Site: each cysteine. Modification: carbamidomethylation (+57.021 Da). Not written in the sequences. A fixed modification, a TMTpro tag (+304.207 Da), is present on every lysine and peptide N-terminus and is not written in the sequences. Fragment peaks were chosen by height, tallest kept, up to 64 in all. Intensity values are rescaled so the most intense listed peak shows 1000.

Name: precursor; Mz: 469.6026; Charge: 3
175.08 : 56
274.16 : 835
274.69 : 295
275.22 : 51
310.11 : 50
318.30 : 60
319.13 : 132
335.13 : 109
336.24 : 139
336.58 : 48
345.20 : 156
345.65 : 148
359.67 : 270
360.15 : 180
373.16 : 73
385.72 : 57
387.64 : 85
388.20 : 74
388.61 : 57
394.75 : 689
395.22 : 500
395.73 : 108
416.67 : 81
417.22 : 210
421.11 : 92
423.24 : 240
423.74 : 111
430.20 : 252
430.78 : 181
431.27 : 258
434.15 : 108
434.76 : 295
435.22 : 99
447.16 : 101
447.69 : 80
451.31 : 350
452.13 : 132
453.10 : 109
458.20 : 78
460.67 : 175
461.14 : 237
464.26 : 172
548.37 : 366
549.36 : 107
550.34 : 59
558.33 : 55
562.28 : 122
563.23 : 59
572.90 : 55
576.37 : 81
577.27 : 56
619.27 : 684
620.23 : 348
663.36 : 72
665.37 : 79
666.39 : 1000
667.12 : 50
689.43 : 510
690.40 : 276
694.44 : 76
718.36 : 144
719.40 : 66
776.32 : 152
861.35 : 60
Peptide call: IGTLVGDQGSR
Est. probability: 99%
Elemental formula: C53[13C]7H104N16[15N]2O20
Cleavages seen: 7 of 10
Species: Streptomyces formicae
Precursor neutral mass: 1405.786 Da
Peak annotations: [(175.08, "y1"), (319.13, "y3"), (447.16, "y4"), (562.28, "y5"), (619.27, "y6"), (310.11, "y6++"), (718.36, "y7"), (359.67, "y7++"), (416.67, "y8++"), (576.37, "b3"), (689.43, "b4"), (394.75, "b5++"), (423.24, "b6++"), (430.20, "y4-NH3"), (558.33, "b3-H2O"), (385.72, "b5-H2O++"), (548.37, "a3"), (563.23, "y5 isotope"), (620.23, "y6 isotope"), (690.40, "b4 isotope"), (719.40, "y7 isotope")]

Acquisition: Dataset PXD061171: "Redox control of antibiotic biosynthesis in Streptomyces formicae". Derived from Streptomyces formicae. The digest was prepared with trypsin. Data were collected with CID fragmentation on Orbitrap Eclipse. Fragment tolerance: 0.5 m/z.